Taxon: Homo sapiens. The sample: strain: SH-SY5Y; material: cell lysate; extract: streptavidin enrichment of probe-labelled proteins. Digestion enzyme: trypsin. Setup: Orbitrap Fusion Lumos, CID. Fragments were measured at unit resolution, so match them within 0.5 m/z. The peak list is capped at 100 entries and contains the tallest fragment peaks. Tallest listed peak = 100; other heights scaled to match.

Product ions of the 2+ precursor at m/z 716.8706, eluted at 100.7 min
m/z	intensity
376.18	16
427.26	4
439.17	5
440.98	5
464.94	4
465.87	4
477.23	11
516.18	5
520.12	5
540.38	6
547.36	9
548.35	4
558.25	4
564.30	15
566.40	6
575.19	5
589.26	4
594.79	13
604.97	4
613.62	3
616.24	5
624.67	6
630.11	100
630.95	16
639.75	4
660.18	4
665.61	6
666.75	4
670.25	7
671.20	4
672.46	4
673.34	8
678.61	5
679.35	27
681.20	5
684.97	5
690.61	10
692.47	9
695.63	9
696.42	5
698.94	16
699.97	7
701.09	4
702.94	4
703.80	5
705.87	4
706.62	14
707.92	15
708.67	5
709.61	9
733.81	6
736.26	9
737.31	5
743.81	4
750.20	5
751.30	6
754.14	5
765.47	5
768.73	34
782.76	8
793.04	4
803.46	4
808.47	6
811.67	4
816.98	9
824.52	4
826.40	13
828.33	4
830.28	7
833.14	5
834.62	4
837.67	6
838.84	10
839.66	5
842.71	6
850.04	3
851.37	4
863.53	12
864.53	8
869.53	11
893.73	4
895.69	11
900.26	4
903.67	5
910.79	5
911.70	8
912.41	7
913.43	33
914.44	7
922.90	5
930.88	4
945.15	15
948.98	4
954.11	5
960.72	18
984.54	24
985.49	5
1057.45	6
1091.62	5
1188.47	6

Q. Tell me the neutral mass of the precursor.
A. Applying (m/z − 1.00728) × 2 yields 1431.727 Da.

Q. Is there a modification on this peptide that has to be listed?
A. Yes, the peptide carries a TMT 6/10/11-plex tag on K11.

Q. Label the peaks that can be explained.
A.
913.43	y6
679.35	y4
984.54	y7
376.18	y1
564.30	y3
707.92	precursor-H2O^2
826.40	y5
594.79	y9^2
477.23	y2
736.26	b7-H2O
547.36	y3-NH3
914.44	y6 isotope
1188.47	y9
1057.45	b10
808.47	y5-H2O
737.31	b7-H2O isotope
985.49	y7 isotope
520.12	b5
851.37	b8-H2O
589.26	b6-H2O
548.35	y3-NH3 isotope

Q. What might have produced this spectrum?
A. LMGFASFDSTK[+229.1629]
Estimated probability: 0.99
Other possibilities: none

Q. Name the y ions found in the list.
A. y1, y2, y3, y4, y5, y6, y7 and y9.